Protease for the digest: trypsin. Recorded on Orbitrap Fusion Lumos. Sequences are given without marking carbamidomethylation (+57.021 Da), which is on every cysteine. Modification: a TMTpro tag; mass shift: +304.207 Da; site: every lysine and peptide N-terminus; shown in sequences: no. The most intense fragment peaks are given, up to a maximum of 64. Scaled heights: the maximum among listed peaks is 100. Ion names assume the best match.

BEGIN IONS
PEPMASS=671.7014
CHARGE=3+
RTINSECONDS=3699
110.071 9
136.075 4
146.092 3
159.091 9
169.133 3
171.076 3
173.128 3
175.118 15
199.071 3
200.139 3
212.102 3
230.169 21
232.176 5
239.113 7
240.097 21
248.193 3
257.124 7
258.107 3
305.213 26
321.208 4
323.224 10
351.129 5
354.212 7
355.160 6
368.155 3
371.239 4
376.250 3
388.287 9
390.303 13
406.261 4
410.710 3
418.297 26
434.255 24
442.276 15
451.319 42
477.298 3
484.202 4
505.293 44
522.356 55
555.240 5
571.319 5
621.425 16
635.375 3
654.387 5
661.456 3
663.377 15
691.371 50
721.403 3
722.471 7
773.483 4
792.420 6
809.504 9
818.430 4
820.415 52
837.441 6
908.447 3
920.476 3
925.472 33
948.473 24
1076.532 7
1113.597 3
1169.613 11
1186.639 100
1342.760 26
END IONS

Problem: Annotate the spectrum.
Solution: 451.319 [y1 +K], 522.356 [y2 +A], 621.425 [y3 +V], 722.471 [y4 +T], 809.504 [y5 +S], 434.255 [b1 +E], 505.293 [b2 +A], 691.371 [b3 +W], 820.415 [b4 +E], 948.473 [b5 +Q], 1076.532 [b6 +Q], 406.261 [a1], 477.298 [a2], 663.377 [a3], 792.420 [a4], 920.476 [a5], 240.097 [EQ-H2O internal], 257.124 [QQ internal], 258.107 [EQ internal], 159.091 [immonium W], 305.213 [intact tag]

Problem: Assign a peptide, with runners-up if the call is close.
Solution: {"EAWEQQQSTVAK": "99%"}

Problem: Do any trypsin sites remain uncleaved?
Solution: No.

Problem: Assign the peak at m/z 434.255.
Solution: m/z 434.255 is due to b1, that is, the first residue (E), charge 1+.

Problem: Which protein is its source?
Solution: Nucleolar protein 9 (Nop9, Q8BMC4), residues 614 to 625.